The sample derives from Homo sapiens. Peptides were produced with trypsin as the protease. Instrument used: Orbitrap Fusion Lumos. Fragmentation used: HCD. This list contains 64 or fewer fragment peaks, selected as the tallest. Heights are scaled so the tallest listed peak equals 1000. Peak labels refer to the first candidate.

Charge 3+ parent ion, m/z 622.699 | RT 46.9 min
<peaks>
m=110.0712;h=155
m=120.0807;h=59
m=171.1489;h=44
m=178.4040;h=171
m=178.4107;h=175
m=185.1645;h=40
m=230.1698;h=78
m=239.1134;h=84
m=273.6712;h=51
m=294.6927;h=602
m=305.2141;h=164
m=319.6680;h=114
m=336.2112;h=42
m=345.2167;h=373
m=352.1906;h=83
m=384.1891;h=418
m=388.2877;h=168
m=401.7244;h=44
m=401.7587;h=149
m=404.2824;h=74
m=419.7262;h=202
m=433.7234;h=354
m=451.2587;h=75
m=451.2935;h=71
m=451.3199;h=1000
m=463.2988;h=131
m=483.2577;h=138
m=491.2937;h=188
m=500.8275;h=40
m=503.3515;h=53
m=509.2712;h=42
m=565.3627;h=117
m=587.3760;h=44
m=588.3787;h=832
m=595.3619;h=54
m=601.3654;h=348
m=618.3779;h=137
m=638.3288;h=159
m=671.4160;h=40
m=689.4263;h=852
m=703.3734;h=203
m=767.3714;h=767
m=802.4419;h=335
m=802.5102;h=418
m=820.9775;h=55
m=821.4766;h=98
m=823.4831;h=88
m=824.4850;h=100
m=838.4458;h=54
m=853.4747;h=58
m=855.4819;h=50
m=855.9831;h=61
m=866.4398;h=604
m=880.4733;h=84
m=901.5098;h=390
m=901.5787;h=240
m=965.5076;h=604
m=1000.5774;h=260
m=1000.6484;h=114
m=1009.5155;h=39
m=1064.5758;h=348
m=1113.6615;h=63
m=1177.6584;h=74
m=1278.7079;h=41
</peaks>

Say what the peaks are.
imm H 110.07, internal-TH 239.11, y2^2 294.69, tag ion 305.21, y3-H2O^2 336.21, y3^2 345.22, y4^2 401.76, y5^2 451.29, y1 451.32, a1 463.30, b1 491.29, y6^2 500.83, y2 588.38, p-CH4SO^3 601.37, b2 638.33, y3-H2O 671.42, y3 689.43, b3-CH4SO 703.37, b3 767.37, b4-CH4SO 802.44, y4 802.51, a4 838.45, b4 866.44, b5-CH4SO 901.51, y5 901.58, b5 965.51, b6-CH4SO 1000.58, y6 1000.65, b6 1064.58, b7-CH4SO 1113.66, b7 1177.66, b8 1278.71

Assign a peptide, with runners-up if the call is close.
- (tmtpro)-WM(ox)EVVVITHK(tmtpro) (prob. 0.99)

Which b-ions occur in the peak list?
b1, b2, b3, b4, b5, b6, b7 and b8.

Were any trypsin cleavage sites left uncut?
Missed sites: 0.

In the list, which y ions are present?
y1, y2, y3, y4, y5 and y6.

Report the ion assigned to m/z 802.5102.
It is y4 at m/z 802.5102: the last 4 residues (ITHK), charge 1+.